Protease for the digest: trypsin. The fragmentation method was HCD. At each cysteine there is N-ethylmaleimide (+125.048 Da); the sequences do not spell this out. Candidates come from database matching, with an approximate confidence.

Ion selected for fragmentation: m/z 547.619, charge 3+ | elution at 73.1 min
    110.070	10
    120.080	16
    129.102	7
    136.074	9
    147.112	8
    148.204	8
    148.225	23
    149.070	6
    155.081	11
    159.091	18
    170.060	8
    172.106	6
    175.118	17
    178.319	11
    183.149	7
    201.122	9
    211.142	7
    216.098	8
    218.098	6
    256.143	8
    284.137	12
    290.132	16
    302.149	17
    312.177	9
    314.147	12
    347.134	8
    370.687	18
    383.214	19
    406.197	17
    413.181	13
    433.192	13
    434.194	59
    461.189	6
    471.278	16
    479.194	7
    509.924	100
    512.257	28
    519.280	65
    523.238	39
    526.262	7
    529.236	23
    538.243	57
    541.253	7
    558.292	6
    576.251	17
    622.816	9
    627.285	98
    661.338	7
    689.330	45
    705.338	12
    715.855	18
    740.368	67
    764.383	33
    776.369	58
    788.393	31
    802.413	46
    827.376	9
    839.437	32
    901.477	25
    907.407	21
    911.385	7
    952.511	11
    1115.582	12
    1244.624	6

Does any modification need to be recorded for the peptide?
Modifications to report: none.

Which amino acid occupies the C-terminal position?
It is arginine (R).

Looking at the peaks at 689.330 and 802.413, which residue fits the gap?
A gap of 113.083 fits leucine or isoleucine (L/I), residue mass 113.084.

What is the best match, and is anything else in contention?
IPWEYIVIDEAHR 0.99

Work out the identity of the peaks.
110.070 imm(H), 136.074 imm(Y), 159.091 imm(W), 175.118 y1, 183.149 a2, 211.142 b2, 256.143 internal PW-CO, 284.137 internal PW, 312.177 y2, 314.147 y5^2, 370.687 y6^2, 383.214 y3, 406.197 internal EYI, 413.181 internal PWE, 479.194 internal WEY, 509.924 y12^3, 512.257 y4, 526.262 b4, 558.292 y9^2, 622.816 y10^2, 627.285 y5, 689.330 b5, 715.855 y11^2, 740.368 y6, 764.383 y12^2, 788.393 internal PWEYIV, 802.413 b6, 839.437 y7, 901.477 b7, 952.511 y8, 1115.582 y9, 1244.624 y10